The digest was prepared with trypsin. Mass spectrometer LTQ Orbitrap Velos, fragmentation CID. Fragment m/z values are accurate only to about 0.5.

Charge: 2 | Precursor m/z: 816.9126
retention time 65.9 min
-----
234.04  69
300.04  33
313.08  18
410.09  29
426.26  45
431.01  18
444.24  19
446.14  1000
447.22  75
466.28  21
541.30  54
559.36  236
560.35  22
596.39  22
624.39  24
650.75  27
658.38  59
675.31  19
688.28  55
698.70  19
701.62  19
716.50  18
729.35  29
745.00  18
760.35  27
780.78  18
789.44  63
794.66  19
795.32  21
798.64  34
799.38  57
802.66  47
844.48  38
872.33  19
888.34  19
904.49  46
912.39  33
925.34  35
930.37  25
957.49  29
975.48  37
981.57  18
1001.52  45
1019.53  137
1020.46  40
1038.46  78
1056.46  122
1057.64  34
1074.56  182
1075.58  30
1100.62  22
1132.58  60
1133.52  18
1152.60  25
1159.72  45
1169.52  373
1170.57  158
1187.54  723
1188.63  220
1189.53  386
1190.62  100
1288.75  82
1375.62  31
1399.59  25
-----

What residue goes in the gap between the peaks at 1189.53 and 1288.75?
Here the gap is 99.22, a match for valine (V) with its residue mass of 99.07.

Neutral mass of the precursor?
Subtract 1.00728 from the m/z and multiply the result by 2: 1631.811 Da.

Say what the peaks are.
mz,ion
234.04,y2 +SK
446.14,y4 +PD
559.36,y5 +I
658.38,y6 +V
789.44,y7 +M
904.49,y8 +D
1019.53,y9 +D
1132.58,y10 +L
1189.53,y11 +G
1288.75,y12 +V
1375.62,y13 +S
688.28,y13++
444.24,b5
729.35,b8 +GLD
844.48,b9 +D
975.48,b10 +M
1074.56,b11 +V
1187.54,b12 +I
1399.59,b14 +PD
541.30,y5-H2O
1001.52,y9-H2O
426.26,b5-H2O
596.39,b7-H2O
957.49,b10-H2O
1056.46,b11-H2O
1169.52,b12-H2O
1159.72,a12
447.22,y4 iso1
560.35,y5 iso1
1020.46,y9 iso1
1057.64,b11-H2O iso1
1075.58,b11 iso1
1133.52,y10 iso1
1170.57,b12-H2O iso1
1188.63,b12 iso1
1190.62,y11 iso1

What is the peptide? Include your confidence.
SGLSVGLDDMVIPDSK
Chance of being right: 0.99
Also possible: -

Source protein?
DNA-directed RNA polymerase subunit beta' (rpoC, A0A7W8E2M8, Granulicella aggregans), residues 645 to 660 (other genes whose proteins hold it: 1).

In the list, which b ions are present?
b5, b8, b9, b10, b11, b12 and b14.

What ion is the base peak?
That peak, m/z 446.14, is y4: the last 4 residues (PDSK), charge 1+.